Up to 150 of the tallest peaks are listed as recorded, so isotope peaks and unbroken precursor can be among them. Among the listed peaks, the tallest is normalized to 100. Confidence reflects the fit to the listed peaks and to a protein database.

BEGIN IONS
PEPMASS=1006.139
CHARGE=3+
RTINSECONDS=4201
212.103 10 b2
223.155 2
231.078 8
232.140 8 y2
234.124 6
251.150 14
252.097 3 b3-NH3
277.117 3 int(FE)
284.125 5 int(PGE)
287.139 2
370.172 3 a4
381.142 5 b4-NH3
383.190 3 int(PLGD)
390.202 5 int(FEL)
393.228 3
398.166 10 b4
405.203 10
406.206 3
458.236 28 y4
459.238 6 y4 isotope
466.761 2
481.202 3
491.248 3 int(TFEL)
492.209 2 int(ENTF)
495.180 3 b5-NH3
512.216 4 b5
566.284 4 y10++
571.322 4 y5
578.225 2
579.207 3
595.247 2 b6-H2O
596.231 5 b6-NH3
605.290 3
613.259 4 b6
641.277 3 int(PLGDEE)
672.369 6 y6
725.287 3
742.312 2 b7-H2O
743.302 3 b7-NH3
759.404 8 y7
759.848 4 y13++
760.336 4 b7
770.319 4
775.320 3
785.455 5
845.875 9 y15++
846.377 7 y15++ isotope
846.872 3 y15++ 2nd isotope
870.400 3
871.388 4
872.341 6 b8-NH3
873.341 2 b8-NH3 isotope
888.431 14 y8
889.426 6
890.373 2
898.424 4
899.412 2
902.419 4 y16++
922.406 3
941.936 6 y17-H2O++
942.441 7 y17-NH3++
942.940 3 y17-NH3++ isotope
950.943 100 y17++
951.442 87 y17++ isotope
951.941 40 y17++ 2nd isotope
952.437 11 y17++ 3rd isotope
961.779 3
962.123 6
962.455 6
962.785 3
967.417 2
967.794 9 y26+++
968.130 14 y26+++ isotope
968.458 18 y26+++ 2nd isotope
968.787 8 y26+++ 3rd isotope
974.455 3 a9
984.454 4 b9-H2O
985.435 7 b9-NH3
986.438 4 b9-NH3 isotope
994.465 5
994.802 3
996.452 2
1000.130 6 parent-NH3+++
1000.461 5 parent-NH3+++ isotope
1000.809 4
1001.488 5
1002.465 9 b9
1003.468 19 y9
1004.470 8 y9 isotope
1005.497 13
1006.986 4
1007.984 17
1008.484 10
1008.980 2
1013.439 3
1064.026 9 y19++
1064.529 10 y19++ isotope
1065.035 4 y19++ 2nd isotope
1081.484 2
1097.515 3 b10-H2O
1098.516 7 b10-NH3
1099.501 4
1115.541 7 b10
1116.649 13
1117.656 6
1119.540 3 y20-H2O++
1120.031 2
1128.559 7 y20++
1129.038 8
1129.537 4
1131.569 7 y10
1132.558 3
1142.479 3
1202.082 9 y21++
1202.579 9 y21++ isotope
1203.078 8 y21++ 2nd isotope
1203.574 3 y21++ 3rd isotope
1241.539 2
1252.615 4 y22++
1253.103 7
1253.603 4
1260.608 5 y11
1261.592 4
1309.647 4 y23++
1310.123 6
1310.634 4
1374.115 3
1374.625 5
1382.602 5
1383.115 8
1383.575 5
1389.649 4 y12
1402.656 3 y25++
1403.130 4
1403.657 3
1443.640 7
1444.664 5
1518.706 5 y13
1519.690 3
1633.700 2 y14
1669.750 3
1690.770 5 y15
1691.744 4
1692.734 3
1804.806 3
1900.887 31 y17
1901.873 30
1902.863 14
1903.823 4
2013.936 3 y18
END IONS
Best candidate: NPGENTFELIPLGDEEEKN[Deamidated]ESTLPEGR selected as M+1
Probability: 90%
Molecular formula: C128H199N33O51

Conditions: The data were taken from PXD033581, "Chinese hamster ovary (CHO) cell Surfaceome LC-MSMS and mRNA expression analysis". The sample is from Cricetulus griseus. Experimental condition: strain: CHO cells; material: cells; extract: cell surface capture N-glycopeptides (biotin hydrazide, streptavidin, PNGaseF release). Protein digestion was performed with trypsin. The instrument in this experiment was Q Exactive HF-X.